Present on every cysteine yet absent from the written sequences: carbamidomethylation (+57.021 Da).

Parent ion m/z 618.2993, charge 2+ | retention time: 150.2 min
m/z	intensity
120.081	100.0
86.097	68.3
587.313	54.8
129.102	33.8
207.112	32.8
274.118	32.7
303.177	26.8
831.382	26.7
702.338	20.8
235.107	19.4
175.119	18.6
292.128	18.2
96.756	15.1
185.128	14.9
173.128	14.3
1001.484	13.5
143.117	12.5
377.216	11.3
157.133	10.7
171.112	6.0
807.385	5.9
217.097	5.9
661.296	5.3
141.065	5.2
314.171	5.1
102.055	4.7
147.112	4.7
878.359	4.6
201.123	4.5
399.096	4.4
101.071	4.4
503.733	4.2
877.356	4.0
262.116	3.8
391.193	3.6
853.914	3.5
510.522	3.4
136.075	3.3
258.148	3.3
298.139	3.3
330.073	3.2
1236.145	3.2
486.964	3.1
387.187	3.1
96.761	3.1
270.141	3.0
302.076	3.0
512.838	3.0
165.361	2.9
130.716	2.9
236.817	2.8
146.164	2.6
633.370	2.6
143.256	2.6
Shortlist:
* FSGLEDPVSER	0.99
Modifications: none; Elemental formula: C53H82N14O20; Monoisotopic mass: 1234.5830 Da; Error: +0.9 ppm; Explained intensity: 65%; Bond coverage: 7 of 10; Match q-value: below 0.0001
Annotated peaks: imm. L/I (86.097) | imm. E (102.055) | imm. F (120.081) | int GL-CO (143.117) | int GL (171.112) | y1 (175.119) | a2 (207.112) | b2-H2O (217.097) | b2 (235.107) | b3-H2O (274.118) | b3 (292.128) | int SGLE (387.187) | y3 (391.193) | y5 (587.313) | y6 (702.338) | y7 (831.382) | y9 (1001.484)

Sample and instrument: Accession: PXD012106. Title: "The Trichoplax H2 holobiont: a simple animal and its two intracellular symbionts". Species: Trichoplax sp. H2. Digest: trypsin. MS/MS on Q Exactive, fragmentation by HCD.